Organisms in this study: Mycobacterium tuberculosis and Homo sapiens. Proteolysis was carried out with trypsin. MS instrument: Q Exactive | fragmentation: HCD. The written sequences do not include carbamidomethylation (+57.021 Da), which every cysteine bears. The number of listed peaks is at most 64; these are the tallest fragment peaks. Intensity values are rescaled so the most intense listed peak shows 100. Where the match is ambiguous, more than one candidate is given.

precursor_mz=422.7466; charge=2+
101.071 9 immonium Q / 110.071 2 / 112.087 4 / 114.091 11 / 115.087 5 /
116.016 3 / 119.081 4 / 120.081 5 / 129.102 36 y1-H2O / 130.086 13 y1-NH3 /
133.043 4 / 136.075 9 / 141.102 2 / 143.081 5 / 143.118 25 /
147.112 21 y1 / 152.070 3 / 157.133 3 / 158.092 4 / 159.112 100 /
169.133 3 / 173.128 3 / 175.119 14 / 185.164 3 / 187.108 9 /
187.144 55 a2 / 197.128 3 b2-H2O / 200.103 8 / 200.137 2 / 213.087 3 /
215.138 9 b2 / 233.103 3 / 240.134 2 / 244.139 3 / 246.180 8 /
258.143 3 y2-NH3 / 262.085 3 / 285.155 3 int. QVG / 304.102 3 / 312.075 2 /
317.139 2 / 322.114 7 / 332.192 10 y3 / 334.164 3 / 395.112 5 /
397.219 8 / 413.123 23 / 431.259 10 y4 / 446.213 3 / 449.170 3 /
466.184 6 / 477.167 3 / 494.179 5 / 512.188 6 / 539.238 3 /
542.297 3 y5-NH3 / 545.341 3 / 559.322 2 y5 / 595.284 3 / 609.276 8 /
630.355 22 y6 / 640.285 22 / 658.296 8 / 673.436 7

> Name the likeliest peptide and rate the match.
TLAQVGQK
P(correct): 99%